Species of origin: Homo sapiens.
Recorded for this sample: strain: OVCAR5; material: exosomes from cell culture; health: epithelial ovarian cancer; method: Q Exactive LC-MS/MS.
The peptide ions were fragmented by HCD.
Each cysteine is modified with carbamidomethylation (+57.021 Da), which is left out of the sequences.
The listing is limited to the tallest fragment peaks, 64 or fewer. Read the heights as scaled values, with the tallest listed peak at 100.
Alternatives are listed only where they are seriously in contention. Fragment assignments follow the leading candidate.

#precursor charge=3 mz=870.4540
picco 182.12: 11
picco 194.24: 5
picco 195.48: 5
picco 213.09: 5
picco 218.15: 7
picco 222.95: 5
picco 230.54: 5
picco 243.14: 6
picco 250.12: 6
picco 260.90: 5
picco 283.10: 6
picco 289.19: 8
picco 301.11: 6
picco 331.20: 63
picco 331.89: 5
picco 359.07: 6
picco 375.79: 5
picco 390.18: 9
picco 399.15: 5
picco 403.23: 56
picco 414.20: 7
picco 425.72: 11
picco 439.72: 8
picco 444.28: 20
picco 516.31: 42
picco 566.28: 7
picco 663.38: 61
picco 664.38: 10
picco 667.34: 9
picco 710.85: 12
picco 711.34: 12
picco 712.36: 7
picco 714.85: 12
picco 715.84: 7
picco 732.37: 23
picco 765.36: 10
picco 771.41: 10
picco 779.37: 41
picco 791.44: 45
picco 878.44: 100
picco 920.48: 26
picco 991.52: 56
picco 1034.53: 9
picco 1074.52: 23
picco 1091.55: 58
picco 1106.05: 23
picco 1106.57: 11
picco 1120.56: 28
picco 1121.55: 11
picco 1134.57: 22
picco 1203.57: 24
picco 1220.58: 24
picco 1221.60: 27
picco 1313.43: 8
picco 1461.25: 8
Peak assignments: y2 +AK = 218.15, y3 +A = 289.19, y4 +N = 403.23, y5 +I = 516.31, y6 +F = 663.38, y7 +Q = 791.44, y8 +E = 920.48, y9 +N = 1034.53, y10 +G = 1091.55, y11 +E = 1220.58, y12^2 +L = 667.34, y10-17 = 1074.52, y11-17 = 1203.57, internal EGN-18 = 283.10, internal EGN = 301.11, internal LEGN = 414.20
ID: QVRLGEHNIEVLEGNEQFINAAK with an M+1 precursor (good)
Molecular formula: C113H182N34O37
Theoretical neutral mass: 2607.3405 Da
Share of listed intensity explained: 39%
Backbone bonds with an ion: 11 of 22
Measured neutral mass: 2608.340 Da (M+1 peak)
Stretches of unproven order: Q1-V11, A22-K23